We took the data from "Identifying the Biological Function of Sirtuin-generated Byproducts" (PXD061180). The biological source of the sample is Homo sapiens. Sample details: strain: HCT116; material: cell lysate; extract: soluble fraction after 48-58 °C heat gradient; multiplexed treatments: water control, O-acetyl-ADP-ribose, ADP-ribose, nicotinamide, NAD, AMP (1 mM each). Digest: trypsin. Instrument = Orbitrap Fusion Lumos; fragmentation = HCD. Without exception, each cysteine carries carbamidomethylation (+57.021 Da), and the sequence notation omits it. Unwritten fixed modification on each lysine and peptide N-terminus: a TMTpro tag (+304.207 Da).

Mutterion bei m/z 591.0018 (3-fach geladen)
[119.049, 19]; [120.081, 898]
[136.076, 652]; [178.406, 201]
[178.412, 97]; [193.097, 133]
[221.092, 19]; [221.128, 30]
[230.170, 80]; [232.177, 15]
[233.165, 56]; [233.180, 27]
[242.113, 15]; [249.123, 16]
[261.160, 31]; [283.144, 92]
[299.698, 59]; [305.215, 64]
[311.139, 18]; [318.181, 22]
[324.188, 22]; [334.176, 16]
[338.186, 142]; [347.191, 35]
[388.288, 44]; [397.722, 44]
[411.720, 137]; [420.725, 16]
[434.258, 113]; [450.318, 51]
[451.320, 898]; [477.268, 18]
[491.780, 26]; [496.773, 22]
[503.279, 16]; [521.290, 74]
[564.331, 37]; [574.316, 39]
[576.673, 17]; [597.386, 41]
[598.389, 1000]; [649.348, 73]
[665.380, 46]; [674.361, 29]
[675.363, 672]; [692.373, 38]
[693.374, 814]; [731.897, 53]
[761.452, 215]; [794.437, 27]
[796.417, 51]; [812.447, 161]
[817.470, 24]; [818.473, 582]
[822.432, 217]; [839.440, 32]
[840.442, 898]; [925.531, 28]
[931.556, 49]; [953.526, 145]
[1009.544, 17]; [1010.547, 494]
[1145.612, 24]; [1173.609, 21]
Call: ESATFLGYFK, 99%
Formula: C72[13C]14H129N13[15N]4O22 | Intensity explained: 86% | Bonds covered: 8 of 9 | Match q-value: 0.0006 | Observed mass: 1769.984 Da | Order not fixed by the main ion series: A3-T4
Matched peaks: y2 = 598.389; F immonium = 120.081; y1 = 451.320; b5 = 840.442; b4 = 693.374; b4-H2O = 675.363; Y immonium = 136.076; y4 = 818.473; b7 = 1010.547; b5-H2O = 822.432; y3 = 761.452; a5 = 812.447; b6 = 953.526; internal GY-CO = 193.097; b1 = 434.258; internal YF-CO = 283.144; b2 = 521.290; whole tag = 305.215; y2++ = 299.698; internal FL-CO = 233.165; y5 = 931.556; a4 = 665.380; b3-H2O = 574.316; a3 = 564.331; internal FL = 261.160; internal TF-CO = 221.128; a6 = 925.531; a8 = 1145.612; internal FLG = 318.181; b8 = 1173.609; internal GY = 221.092; internal YF = 311.139; b2-H2O = 503.279; internal TF = 249.123; internal LGY = 334.176